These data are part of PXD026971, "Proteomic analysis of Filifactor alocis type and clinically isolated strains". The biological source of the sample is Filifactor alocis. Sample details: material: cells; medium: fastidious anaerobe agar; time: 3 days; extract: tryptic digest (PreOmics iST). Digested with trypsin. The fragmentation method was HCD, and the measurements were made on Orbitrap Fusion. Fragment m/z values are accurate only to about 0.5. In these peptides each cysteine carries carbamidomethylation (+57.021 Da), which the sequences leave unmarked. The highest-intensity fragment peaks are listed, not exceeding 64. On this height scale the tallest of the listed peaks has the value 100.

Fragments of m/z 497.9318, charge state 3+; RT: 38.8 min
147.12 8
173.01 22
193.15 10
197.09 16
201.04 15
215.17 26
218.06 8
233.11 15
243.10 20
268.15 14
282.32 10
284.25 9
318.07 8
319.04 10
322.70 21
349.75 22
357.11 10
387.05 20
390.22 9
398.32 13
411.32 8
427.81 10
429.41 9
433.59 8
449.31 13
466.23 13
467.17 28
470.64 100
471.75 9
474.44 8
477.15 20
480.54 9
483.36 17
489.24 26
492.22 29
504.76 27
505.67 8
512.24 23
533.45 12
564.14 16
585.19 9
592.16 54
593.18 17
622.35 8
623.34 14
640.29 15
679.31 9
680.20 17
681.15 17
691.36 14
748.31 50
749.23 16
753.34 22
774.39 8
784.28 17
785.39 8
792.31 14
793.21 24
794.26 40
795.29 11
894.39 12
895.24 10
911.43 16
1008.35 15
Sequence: QNKLPYGVDSATAK
Assignment confidence: 0.99
Next best: -
Modifications: none
Formula: C65H106N18O22
Monoisotopic mass: 1490.7729 Da
Error: +0.4 ppm
Explained intensity: 31%
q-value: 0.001
Protein match: Acyl-CoA dehydrogenase, C-terminal domain protein (HMPREF0389_00744, D6GPX1)
Protein positions: 307-320
Taxon: Filifactor alocis
Residues whose order the peaks leave open: Q1-N2, K3-L4
Peak annotations: {"y1": 147.12, "y2-NH3": 201.04, "y2": 218.06, "b2": 243.10, "y3": 319.04, "y4": 390.22, "b4-H2O": 466.23, "b4-NH3": 467.17, "y5": 477.15, "y10++": 504.76, "y6": 592.16, "y6 isotope": 593.18, "y7": 691.36, "y8": 748.31, "y8 isotope": 749.23, "y9-NH3": 894.39, "y9": 911.43, "y10": 1008.35}